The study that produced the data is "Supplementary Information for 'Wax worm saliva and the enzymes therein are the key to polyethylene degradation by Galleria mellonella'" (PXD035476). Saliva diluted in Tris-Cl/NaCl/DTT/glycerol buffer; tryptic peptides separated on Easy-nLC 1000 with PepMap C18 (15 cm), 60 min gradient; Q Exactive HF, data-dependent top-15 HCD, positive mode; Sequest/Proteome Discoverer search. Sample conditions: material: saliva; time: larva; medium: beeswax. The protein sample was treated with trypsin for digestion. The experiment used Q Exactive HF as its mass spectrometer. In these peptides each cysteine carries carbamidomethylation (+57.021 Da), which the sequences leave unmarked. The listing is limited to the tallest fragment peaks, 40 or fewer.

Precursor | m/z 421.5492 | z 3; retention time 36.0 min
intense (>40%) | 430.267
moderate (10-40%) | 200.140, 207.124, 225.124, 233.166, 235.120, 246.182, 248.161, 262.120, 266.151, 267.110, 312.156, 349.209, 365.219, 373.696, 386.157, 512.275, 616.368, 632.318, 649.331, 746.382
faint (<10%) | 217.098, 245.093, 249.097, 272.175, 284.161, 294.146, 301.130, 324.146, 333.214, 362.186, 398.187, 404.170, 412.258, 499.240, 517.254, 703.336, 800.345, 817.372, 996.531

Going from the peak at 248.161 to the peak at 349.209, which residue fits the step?
The separation is 101.048, consistent with threonine (T) at residue mass 101.048.

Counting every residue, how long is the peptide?
10 residues.

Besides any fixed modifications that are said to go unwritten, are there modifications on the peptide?
No, nothing to report.

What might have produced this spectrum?
HEHLPHYTTK
Confidence: very strong
Alternative assignments: nothing close

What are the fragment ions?
248.16 = y2, 249.10 = b2-18, 267.11 = b2, 349.21 = y3, 373.70 = y6^2, 386.16 = b3-18, 398.19 = internal PHY, 404.17 = b3, 499.24 = b4-18, 512.28 = y4, 517.25 = b4, 649.33 = y5, 746.38 = y6, 996.53 = y8

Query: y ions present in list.
y2, y3, y4, y5, y6 and y8.

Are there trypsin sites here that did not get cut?
Missed sites: 0.

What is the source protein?
Acidic juvenile hormone-suppressible protein 1 (LOC113516266, A0ABM3N002), residues 441 to 450; it is shared, with other genes numbering 1.

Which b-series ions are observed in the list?
b2, b3 and b4.